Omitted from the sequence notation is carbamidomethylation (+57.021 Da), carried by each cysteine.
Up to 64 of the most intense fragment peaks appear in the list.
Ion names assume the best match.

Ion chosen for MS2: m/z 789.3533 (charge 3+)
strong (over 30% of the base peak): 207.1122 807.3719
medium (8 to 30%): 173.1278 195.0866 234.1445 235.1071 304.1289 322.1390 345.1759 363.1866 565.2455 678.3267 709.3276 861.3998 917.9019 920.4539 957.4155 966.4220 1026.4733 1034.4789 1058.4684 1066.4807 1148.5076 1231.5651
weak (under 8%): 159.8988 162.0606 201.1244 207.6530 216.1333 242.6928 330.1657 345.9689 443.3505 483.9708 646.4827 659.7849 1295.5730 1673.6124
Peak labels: 234.1445 [y2 +SK], 363.1866 [y3 +E], 565.2455 [y5 +SD], 678.3267 [y6 +L], 807.3719 [y7 +E], 920.4539 [y8 +I], 1295.5730 [y11 +NNM(+15.99)], 966.4220 [y16 2+], 1066.4807 [y18 2+ +SL], 235.1071 [b2 +AY], 322.1390 [b3 +S], 216.1333 [y2-H2O], 345.1759 [y3-H2O], 957.4155 [y16-H2O 2+], 1034.4789 [y18-CH4SO 2+], 304.1289 [b3-H2O], 207.1122 [a2], 173.1278 [internal SL-CO], 201.1244 [internal SL], 330.1657 [internal SLE]
Top hit: AYSLENQHQNNM(+15.99)IELSDESK [99%]
Mods: oxidation on M12
Molecular formula: C97H152N28O39S
Explained intensity: 74%
Residues the ladder does not order: A1-Y2, E5-Q9, N10-M12, S16-D17, S19-K20

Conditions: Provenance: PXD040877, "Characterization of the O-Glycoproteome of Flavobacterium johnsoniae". The sample was sourced from Flavobacterium johnsoniae UW101. enzyme=trypsin. Instrument of acquisition: Orbitrap Fusion Lumos.